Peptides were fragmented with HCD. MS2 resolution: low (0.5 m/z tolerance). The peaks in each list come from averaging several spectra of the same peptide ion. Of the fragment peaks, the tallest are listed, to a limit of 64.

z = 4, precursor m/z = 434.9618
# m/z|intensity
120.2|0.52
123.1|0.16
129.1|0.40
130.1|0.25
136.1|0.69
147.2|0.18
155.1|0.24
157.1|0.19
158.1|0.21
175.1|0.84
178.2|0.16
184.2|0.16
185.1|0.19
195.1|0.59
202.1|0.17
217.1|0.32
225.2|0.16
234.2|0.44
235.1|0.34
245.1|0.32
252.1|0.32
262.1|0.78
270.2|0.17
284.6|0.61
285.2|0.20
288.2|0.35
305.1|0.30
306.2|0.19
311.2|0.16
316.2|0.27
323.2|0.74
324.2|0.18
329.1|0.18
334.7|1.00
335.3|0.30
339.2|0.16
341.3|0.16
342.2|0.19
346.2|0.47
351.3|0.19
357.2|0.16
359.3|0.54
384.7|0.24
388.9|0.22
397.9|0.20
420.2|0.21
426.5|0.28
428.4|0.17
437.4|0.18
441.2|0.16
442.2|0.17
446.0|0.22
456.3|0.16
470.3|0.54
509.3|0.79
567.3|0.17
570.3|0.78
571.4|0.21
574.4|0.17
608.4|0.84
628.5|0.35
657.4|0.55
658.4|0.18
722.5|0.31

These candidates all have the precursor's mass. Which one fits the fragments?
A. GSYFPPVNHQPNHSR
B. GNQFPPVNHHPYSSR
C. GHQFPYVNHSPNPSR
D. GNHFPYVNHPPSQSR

C, GHQFPYVNHSPNPSR.

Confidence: confident, 99%
Annotation:
175.1,y1
262.1,y2
570.3,y5
323.2,b3
136.1,imm Y
195.1,b2
657.4,y6
359.3,y3
470.3,b4
120.2,imm F
305.1,b3-H2O
158.1,y1-NH3
571.4,y5 iso1
397.9,y7++
342.2,y3-NH3
157.1,y1-H2O
658.4,y6 iso1
442.2,a4
567.3,b5
456.3,y4-NH3
341.3,y3-H2O